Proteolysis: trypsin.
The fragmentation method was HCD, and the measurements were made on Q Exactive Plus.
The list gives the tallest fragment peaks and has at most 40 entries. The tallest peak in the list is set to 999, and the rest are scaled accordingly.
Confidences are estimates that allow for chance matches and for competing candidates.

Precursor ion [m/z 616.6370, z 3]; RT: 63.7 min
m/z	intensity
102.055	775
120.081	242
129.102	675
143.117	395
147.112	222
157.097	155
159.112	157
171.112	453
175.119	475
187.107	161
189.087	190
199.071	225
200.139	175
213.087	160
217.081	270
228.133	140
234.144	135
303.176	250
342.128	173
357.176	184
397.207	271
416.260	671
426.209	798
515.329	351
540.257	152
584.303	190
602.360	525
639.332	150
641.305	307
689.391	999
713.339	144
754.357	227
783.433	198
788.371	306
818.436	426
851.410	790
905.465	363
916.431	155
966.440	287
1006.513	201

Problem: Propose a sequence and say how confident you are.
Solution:
* VAADNIEETSESSVLQR (very high)

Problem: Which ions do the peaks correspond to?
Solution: 102.06 [immonium E] | 143.12 [a2] | 159.11 [internal-SV-CO] | 171.11 [b2] | 175.12 [y1] | 187.11 [internal-SV] | 189.09 [internal-TS] | 199.07 [internal-SE-H2O] | 200.14 [internal-NI-CO] | 217.08 [internal-SE] | 228.13 [internal-NI] | 303.18 [y2] | 357.18 [b4] | 416.26 [y3] | 515.33 [y4] | 584.30 [b6] | 602.36 [y5] | 689.39 [y6] | 713.34 [b7] | 818.44 [y7] | 905.47 [y8] | 1006.51 [y9]
Probably co-isolated: LKQNLEGVDPDEIYSK, charge 3, m/z 616.65; its peaks: 147.11 [y1] | 234.14 [y2] | 397.21 [y3] | 639.33 [y5] | 754.36 [y6] | 783.43 [b7] | 851.41 [y7] | 966.44 [y8]